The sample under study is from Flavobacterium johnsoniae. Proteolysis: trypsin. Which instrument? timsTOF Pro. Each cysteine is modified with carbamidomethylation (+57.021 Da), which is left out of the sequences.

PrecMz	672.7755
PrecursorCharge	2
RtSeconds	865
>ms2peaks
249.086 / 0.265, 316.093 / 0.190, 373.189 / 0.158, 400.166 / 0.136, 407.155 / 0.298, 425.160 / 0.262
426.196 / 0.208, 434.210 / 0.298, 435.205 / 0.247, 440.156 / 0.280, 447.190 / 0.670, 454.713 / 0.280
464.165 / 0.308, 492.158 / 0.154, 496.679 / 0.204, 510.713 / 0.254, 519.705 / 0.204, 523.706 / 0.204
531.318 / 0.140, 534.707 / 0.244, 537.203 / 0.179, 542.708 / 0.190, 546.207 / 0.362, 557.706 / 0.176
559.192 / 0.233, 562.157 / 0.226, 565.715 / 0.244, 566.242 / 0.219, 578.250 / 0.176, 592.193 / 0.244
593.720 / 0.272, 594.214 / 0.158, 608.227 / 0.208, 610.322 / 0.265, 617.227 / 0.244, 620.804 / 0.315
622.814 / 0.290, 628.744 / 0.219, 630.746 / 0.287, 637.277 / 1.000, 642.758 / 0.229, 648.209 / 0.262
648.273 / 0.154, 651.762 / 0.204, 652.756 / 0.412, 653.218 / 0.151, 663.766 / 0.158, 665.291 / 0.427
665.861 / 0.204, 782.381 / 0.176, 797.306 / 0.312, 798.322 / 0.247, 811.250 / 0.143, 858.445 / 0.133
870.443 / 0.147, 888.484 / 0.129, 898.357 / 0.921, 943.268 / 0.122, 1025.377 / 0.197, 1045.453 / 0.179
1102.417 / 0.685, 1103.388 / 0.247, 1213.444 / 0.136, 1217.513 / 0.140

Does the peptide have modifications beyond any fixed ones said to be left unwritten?
Yes, the peptide is modified: oxidation on M4.

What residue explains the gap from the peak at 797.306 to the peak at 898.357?
The spacing comes out at 101.051. That corresponds to threonine (T), residue mass 101.048.

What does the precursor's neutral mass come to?
The value is 1343.536 Da, the product of (m/z − 1.00728) and 2.

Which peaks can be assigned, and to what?
435.205 y4 | 566.242 y5 | 637.277 y6 | 797.306 y7 | 898.357 y8 | 1102.417 y10 | 447.190 b4 | 542.708 y10-H2O²⁺ | 1213.444 y11-H2O | 663.766 precursor-H2O²⁺ | 464.165 internal TCAM

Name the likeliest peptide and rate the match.
1. IEGM(ox)TCAMGCAK | confident